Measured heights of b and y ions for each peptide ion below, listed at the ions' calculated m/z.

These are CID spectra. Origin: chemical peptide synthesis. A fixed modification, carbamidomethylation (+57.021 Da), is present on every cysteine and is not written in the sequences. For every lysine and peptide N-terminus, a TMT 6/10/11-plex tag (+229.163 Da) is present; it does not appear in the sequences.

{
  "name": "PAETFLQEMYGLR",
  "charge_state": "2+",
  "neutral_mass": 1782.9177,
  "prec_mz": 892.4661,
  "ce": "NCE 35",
  "msms": [[345.22,12,"y3"],[398.26,47,"b2"],[505.26,18,"y8^2"],[508.29,24,"y4"],[527.30,82,"b3"],[628.35,53,"b4"],[629.32,24,"y10^2"],[639.33,76,"y5"],[693.84,6,"y11^2"],[729.36,18,"y12^2"],[768.37,35,"y6"],[775.42,100,"b5"],[896.43,6,"y7"],[1009.51,29,"y8"],[1016.56,59,"b7"],[1145.60,76,"b8"],[1156.58,53,"y9"],[1257.63,76,"y10"],[1276.64,35,"b9"],[1386.67,24,"y11"],[1439.71,18,"b10"],[1457.71,18,"y12"],[1496.73,18,"b11"],[1609.81,35,"b12"]]
}

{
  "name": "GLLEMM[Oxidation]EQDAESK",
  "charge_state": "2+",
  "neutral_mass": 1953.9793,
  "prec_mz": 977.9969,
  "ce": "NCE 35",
  "msms": [[376.28,25,"y1"],[400.28,12,"b2"],[463.31,38,"y2"],[513.36,25,"b3"],[642.40,38,"b4"],[663.39,100,"y4"],[773.44,12,"b5"],[778.41,12,"y5"],[906.47,25,"y6"],[1292.61,38,"b9"],[1313.59,12,"y9"]]
}

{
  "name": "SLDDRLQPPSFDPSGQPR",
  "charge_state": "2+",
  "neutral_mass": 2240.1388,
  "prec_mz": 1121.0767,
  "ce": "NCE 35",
  "msms": [[545.31,4,"b3"],[641.34,99,"y6"],[660.34,5,"b4"],[669.86,8,"b10^2"],[791.41,8,"y14^2"],[800.91,2,"b12^2"],[816.44,2,"b5"],[849.44,13,"b13^2"],[892.95,1,"b14^2"],[903.43,1,"y8"],[906.44,2,"y16^2"],[985.49,1,"b16^2"],[990.46,2,"y9"],[1034.02,3,"b17^2"],[1057.58,91,"b7"],[1087.52,2,"y10"],[1184.57,6,"y11"],[1425.71,2,"y13"],[1581.81,5,"y14"],[1600.82,100,"b12"],[1696.84,4,"y15"],[1697.87,2,"b13"],[1969.98,1,"b16"]]
}

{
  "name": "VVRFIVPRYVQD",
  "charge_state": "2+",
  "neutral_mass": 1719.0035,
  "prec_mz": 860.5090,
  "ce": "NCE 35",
  "msms": [[329.24,6,"b1"],[428.31,4,"b2"],[472.32,3,"b6^2"],[568.81,2,"y9^2"],[584.41,7,"b3"],[598.90,15,"b8^2"],[646.86,1,"y10^2"],[680.34,7,"y5"],[696.39,3,"y11^2"],[729.96,16,"b10^2"],[731.48,3,"b4"],[777.39,12,"y6"],[793.99,100,"b11^2"],[844.56,8,"b5"],[876.46,3,"y7"],[943.63,23,"b6"],[989.54,5,"y8"],[1040.68,1,"b7"],[1136.61,12,"y9"]]
}

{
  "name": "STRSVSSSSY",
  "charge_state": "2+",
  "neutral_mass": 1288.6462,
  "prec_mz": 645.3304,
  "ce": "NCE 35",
  "msms": [[182.08,2,"y1"],[269.11,13,"y2"],[317.20,10,"b1"],[356.15,3,"y3"],[380.73,7,"b5^2"],[418.25,13,"b2"],[424.25,12,"b6^2"],[436.71,6,"y8^2"],[443.18,3,"y4"],[467.76,16,"b7^2"],[487.23,6,"y9^2"],[511.28,49,"b8^2"],[530.21,6,"y5"],[554.79,100,"b9^2"],[574.35,13,"b3"],[629.28,9,"y6"],[661.38,3,"b4"],[716.31,3,"y7"],[760.45,8,"b5"],[847.48,6,"b6"],[872.41,4,"y8"],[934.52,9,"b7"],[973.46,12,"y9"],[1021.55,10,"b8"],[1108.58,7,"b9"]]
}

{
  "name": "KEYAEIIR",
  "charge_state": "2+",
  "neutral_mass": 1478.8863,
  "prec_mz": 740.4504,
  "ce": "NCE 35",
  "msms": [[288.20,3,"y2"],[401.29,30,"y3"],[475.79,7,"b4^2"],[530.33,3,"y4"],[540.31,100,"b5^2"],[587.43,25,"b1"],[596.85,78,"b6^2"],[601.37,7,"y5"],[653.39,60,"b7^2"],[716.47,32,"b2"],[764.43,36,"y6"],[879.53,7,"b3"],[893.47,19,"y7"],[950.57,11,"b4"],[1079.61,55,"b5"],[1192.70,28,"b6"],[1305.78,41,"b7"]]
}